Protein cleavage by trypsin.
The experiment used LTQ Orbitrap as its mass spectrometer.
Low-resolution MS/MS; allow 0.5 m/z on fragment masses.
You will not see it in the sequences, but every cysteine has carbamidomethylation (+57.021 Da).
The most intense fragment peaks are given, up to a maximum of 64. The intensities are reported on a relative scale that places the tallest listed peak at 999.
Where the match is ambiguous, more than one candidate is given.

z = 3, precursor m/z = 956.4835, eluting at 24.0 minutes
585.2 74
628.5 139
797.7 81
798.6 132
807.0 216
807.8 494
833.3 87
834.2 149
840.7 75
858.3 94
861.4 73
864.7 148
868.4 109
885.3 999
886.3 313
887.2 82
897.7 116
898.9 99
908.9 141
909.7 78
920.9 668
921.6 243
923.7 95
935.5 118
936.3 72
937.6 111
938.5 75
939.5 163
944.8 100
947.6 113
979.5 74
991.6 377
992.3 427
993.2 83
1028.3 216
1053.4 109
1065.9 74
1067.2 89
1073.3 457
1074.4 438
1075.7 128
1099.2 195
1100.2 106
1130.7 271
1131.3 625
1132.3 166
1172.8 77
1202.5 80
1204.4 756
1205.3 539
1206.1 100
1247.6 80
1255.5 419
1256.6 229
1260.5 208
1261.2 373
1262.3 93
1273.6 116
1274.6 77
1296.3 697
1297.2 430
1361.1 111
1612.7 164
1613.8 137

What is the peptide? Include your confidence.
* FEALM[+15.9949]DYAAARPEIAQDPVFQLVEK | 0.99

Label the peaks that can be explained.
b14(2+) = 797.7; y14(2+) = 807.0; b15(2+) = 833.3; y22(3+) = 840.7; y15(2+) = 885.3; b16(2+) = 897.7; y16(2+) = 920.9; y18(2+) = 991.6; b9 = 1028.3; b19(2+) = 1053.4; y19(2+) = 1073.3; y9 = 1074.4; b10 = 1099.2; b10 isotope = 1100.2; y20(2+) = 1130.7; y10 = 1202.5; y21(2+) = 1204.4; b22(2+) = 1247.6; b11 = 1255.5; b11 isotope = 1256.6; y22(2+) = 1260.5; y11 = 1273.6; y11 isotope = 1274.6; y23(2+) or b23(2+) = 1296.3; b24(2+) or y24(2+) = 1361.1; y14 = 1612.7; y14 isotope = 1613.8

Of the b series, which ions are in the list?
b9, b10, b11, b14, b15, b16, b19 and b22.

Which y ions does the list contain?
y9, y10, y11, y14, y15, y16, y18, y19, y20, y21 and y22.

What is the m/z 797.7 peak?
What appears at m/z 797.7 is b14(2+), namely the first 14 residues (FEALMDYAAARPEI), charge 2+.